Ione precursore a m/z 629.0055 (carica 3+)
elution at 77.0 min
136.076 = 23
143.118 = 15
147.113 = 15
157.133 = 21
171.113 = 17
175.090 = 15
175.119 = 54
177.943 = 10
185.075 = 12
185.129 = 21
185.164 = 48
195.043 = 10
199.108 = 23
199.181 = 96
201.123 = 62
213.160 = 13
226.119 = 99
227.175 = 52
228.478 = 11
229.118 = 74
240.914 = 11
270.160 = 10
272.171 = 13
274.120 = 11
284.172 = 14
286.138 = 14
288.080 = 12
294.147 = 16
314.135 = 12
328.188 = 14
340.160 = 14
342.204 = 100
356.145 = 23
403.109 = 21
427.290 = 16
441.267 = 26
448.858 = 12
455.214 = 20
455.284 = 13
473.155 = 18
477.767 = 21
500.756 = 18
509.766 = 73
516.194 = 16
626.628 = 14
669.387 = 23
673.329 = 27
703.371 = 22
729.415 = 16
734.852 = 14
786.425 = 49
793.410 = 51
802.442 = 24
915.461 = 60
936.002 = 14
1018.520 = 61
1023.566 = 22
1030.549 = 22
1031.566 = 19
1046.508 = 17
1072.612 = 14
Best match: LLDIVDPTPQTVDALM[+15.9949]K
Confidence: confident
Modifications: oxidation on M16
Molecular formula: C83H141N19O28S
Calculated mass: 1883.9914 Da
Precursor mass error: +1.7 ppm
Intensity explained: 38%
Protein's organism: Paracoccus denitrificans
Peak annotations: y1 = 147.113 | a2 = 199.181 | b2 = 227.175 | int VDA = 286.138 | y2 = 294.147 | int DPT = 314.135 | int DIV = 328.188 | b3 = 342.204 | a4 = 427.290 | int LDIV = 441.267 | b4 = 455.284 | y9-CH4SO++ = 477.767 | y9-H2O++ = 500.756 | y9++ = 509.766 | b6 = 669.387 | y7-CH4SO = 729.415 | y7 = 793.410 | y9 = 1018.520

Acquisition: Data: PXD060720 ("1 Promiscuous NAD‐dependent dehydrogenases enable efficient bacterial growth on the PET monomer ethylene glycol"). The sample material stems from Paracoccus denitrificans SD1. Conditions of this sample: material: cells. The protease used was trypsin. Data were collected with HCD fragmentation on Orbitrap Exploris 480.